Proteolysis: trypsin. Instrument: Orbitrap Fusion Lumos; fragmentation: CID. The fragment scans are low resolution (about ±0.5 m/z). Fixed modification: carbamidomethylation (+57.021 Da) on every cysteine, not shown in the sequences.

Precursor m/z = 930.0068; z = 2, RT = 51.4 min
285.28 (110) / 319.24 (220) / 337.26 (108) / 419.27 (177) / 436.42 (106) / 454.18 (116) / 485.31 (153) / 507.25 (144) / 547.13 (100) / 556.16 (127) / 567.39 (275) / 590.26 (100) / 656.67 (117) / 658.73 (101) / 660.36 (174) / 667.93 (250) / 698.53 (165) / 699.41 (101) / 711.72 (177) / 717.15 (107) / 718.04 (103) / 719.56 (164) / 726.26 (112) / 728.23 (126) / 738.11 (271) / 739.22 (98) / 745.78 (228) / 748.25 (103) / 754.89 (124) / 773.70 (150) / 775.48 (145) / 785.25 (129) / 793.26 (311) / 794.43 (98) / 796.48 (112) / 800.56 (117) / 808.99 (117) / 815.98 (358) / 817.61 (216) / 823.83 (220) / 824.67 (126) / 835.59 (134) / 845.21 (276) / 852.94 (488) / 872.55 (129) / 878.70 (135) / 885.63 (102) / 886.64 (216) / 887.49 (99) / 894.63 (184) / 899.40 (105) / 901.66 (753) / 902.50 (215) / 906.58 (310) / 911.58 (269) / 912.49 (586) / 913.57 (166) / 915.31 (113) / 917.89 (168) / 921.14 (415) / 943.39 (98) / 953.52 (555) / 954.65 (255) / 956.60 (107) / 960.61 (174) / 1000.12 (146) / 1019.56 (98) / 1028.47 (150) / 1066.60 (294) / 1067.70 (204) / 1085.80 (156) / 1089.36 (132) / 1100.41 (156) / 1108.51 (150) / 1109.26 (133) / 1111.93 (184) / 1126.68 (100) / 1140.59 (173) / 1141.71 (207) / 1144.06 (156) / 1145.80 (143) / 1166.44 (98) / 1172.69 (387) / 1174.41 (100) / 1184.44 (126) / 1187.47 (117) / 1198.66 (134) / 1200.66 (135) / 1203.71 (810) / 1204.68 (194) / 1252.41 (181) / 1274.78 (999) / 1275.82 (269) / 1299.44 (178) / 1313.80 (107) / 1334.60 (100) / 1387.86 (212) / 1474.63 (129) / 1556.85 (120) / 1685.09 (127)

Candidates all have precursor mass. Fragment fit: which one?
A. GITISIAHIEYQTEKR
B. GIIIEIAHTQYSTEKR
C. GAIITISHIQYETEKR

A
b and y ion matches: 17 for A, 6 for B and 11 for C.

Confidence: 99%
Annotation: [(1274.78, "y10"), (1203.71, "y9"), (901.66, "y15(2+)"), (953.52, "y7"), (921.14, "precursor-H2O(2+)"), (906.58, "b9"), (1066.60, "y8"), (845.21, "y14(2+)"), (567.39, "b6-H2O"), (738.11, "y12(2+)"), (1275.82, "y10+i"), (954.65, "y7+i"), (1387.86, "y11"), (1067.70, "y8+i"), (1204.68, "y9+i"), (775.48, "b8-H2O"), (1198.66, "b11"), (1556.85, "b14"), (285.28, "y2-H2O")]